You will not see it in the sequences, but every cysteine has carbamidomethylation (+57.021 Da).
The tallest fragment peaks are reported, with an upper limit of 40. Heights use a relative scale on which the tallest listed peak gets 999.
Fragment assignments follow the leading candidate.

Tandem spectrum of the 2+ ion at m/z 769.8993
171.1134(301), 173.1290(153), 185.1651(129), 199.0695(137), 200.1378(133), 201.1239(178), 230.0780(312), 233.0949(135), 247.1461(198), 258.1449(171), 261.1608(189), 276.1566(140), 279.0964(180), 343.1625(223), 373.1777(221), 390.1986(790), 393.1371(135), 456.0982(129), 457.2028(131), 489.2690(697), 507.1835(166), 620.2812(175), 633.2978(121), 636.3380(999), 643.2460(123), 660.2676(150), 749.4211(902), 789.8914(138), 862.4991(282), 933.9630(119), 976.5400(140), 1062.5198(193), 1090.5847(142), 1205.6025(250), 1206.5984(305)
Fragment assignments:
636.3380 → y5
749.4211 → y6
390.1986 → y3
489.2690 → y4
230.0780 → DN internal
1206.5984 → y10 iso1
171.1134 → b2
862.4991 → y7
1205.6025 → y10
343.1625 → VNE internal
373.1777 → y3-NH3
247.1461 → FV internal
261.1608 → IF internal
279.0964 → YD internal
258.1449 → y2-H2O
507.1835 → YDNN internal
660.2676 → b6-NH3
1090.5847 → y9
276.1566 → y2
976.5400 → y8
457.2028 → DNNI internal
Candidate peptides: {"GIYDNNIIFVNEK": "99%"}
Modifications: none; Molecular formula: C70H107N17O22; Explained intensity: 78%; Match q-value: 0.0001; Neutral mass: 1537.784 Da

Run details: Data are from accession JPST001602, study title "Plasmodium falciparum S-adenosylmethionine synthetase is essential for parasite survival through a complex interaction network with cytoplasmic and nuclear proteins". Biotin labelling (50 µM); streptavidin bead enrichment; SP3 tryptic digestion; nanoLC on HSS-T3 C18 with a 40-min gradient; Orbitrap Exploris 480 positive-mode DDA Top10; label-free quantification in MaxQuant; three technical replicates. The peptides result from digestion with trypsin. Fragmentation: HCD.